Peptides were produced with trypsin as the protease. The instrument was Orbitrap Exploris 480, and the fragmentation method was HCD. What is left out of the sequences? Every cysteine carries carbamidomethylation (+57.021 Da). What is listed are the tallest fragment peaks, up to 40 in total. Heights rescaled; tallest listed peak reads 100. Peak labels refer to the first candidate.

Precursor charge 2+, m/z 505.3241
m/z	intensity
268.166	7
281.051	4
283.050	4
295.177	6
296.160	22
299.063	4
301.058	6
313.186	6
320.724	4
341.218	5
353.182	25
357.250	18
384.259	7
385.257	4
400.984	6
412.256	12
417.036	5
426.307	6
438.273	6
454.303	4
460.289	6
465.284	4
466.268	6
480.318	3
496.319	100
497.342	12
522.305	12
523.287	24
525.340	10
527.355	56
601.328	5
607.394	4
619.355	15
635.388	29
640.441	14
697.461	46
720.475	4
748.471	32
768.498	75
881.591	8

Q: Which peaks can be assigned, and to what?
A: y3 = 357.250, y5 = 527.355, y6 = 640.441, y6²⁺ = 320.724, y7 = 697.461, y8 = 768.498, y9 = 881.591, b3 = 313.186, b3-H2O = 295.177, b3-NH3 = 296.160, b4-NH3 = 353.182, b5-H2O = 465.284, b5-NH3 = 466.268, b6-H2O = 522.305, b6-NH3 = 523.287, b7-H2O = 635.388, b8-H2O = 748.471, parent-H2O²⁺ = 496.319, internal GLGL = 341.218

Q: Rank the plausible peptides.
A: QLAGLGLLPK 0.99

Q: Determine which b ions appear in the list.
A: b3.

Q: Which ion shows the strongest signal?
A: m/z 496.319 is labelled parent-H2O²⁺, which refers to the whole peptide after loss of water.

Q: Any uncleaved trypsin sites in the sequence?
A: Zero.

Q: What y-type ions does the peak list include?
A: y3, y5, y6, y7, y8 and y9.